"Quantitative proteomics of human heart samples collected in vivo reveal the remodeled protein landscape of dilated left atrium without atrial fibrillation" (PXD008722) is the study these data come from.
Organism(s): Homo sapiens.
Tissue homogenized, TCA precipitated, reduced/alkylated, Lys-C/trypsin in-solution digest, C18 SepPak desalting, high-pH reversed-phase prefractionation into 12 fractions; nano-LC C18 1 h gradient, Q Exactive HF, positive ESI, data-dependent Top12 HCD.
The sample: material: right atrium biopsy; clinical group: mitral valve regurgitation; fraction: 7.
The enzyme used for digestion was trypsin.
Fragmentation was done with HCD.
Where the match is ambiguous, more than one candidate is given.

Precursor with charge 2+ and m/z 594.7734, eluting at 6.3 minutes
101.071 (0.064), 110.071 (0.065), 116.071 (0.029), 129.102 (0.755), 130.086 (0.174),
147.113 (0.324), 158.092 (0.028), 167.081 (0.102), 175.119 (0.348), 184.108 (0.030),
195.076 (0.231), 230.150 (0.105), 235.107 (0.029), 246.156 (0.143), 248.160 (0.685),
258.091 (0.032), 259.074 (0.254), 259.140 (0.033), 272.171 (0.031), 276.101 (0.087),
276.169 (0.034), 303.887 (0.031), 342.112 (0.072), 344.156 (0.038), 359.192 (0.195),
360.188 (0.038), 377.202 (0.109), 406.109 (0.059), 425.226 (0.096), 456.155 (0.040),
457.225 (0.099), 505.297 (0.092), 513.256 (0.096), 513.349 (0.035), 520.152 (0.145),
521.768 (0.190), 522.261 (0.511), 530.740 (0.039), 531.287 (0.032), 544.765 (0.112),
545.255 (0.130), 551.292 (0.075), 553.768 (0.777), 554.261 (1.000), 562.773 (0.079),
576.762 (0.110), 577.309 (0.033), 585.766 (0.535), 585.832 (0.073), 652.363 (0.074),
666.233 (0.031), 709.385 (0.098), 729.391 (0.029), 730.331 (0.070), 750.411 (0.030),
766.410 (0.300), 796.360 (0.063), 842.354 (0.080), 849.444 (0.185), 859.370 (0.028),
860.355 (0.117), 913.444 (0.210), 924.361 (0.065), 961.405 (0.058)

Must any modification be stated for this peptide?
Yes, the peptide bears oxidation on M2 and oxidation on M3.

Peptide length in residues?
It contains 10 residues.

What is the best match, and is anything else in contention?
QM(+15.99)M(+15.99)GGFKETK, very high

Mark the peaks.
101.071 a1
129.102 y1-H2O
130.086 y1-NH3
147.113 y1
230.150 y2-H2O
248.160 y2
258.091 b2-H2O
259.074 b2-NH3
276.101 b2
359.192 y3-H2O
377.202 y3
406.109 b3-NH3
425.226 y8-CH4SO^2+
457.225 y8^2+
505.297 y4
520.152 b5-NH3
530.740 y9^2+
562.773 p-CH4SO^2+
585.766 p-H2O^2+
652.363 y5
666.233 b6-H2O
709.385 y6
766.410 y7
849.444 y8-CH4SO
913.444 y8
924.361 b8-NH3

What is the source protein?
Protein kinase C and casein kinase substrate in neurons protein 2 (PACSIN2, Q9UNF0), residues 123 to 132.

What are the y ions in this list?
y1, y2, y3, y4, y5, y6, y7, y8 and y9.

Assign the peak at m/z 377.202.
The ion y3 gives the peak at m/z 377.202; it corresponds to the last 3 residues (ETK), charge 1+.